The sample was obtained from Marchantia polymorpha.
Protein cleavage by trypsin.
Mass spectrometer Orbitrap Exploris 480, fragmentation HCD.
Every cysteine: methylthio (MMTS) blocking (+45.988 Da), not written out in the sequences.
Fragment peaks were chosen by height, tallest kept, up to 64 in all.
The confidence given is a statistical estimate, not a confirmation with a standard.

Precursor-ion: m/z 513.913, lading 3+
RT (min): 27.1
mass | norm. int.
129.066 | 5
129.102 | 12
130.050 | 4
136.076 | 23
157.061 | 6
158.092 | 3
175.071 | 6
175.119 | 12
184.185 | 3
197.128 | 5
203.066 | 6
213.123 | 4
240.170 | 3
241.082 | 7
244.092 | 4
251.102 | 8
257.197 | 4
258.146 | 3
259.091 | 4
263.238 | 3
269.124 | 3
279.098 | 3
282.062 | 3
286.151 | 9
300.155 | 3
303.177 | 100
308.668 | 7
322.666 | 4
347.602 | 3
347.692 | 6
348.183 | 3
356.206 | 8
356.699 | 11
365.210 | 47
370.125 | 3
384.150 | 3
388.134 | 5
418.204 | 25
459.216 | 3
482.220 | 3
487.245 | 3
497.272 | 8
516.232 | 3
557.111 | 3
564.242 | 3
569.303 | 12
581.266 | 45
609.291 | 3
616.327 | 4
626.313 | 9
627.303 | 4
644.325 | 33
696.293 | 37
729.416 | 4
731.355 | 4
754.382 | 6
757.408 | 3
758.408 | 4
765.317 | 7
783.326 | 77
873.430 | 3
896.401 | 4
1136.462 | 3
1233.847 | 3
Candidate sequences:
#1 KKEEEISDYDQR	0.99
Explained intensity: 73% | Bonds covered: 9 of 11 | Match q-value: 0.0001 | Protein's organism: Marchantia polymorpha | Neutral mass: 1538.717 Da
Fragment matches:
303.177	y2
783.326	y6
581.266	y4
696.293	y5
644.325	b5
418.204	y3
136.076	Imm-Y
175.119	y1
129.102	b2^2+
286.151	y2-17
626.313	b5-18
251.102	int DY-28
497.272	b4-18
241.082	int EE-18
765.317	y6-18
203.066	int SD
175.071	int SD-28
388.134	int EEE
616.327	a5
627.303	b5-17
244.092	int DQ
322.666	b5^2+
259.091	int EE
729.416	a6
257.197	b2
757.408	b6
279.098	int DY
516.232	int KEEE
564.242	y4-17
240.170	b2-17
158.092	y1-17
258.146	b4^2+
370.125	int EEE-18